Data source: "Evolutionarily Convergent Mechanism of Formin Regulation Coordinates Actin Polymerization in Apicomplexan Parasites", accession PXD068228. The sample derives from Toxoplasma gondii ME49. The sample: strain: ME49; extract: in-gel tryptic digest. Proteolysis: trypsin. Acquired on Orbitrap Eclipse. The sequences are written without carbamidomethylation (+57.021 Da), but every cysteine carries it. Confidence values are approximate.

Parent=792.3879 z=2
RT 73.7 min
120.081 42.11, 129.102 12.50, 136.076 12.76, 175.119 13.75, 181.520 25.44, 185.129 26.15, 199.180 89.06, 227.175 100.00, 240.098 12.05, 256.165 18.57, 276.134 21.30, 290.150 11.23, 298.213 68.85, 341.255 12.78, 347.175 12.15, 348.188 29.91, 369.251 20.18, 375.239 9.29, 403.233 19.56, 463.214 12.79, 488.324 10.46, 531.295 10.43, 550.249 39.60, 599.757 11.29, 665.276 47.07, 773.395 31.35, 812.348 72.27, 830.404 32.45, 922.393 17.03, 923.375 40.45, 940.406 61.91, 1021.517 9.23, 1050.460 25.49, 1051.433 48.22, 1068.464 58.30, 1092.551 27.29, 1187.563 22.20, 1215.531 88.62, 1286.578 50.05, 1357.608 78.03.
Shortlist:
1. LLAAFQQFDSDGSGK, 99%
Molecular formula: C70H106N18O24
Calculated monoisotopic mass: 1582.7627 Da
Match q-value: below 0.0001
Taxon: Toxoplasma gondii
Precursor neutral mass: 1582.761 Da
Residues whose order the peaks leave open: G12-K15
Assigned peaks:
120.081 42.11 [immonium F], 129.102 12.50 [y1-H2O], 136.076 12.76 [n/a], 175.119 13.75 [n/a], 181.520 25.44 [n/a], 185.129 26.15 [LA internal], 199.180 89.06 [a2], 227.175 100.00 [b2], 240.098 12.05 [n/a], 256.165 18.57 [LAA internal], 276.134 21.30 [FQ internal], 290.150 11.23 [AAF internal], 298.213 68.85 [b3], 341.255 12.78 [a4], 347.175 12.15 [AFQ internal], 348.188 29.91 [y4], 369.251 20.18 [b4], 375.239 9.29 [n/a], 403.233 19.56 [LAAF internal], 463.214 12.79 [y5], 488.324 10.46 [n/a], 531.295 10.43 [n/a], 550.249 39.60 [y6], 599.757 11.29 [y11-NH3 2+], 665.276 47.07 [y7], 773.395 31.35 [n/a], 812.348 72.27 [y8], 830.404 32.45 [n/a], 922.393 17.03 [y9-H2O], 923.375 40.45 [y9-NH3], 940.406 61.91 [y9], 1021.517 9.23 [n/a], 1050.460 25.49 [y10-H2O], 1051.433 48.22 [y10-NH3], 1068.464 58.30 [y10], 1092.551 27.29 [n/a], 1187.563 22.20 [n/a], 1215.531 88.62 [y11], 1286.578 50.05 [y12], 1357.608 78.03 [y13].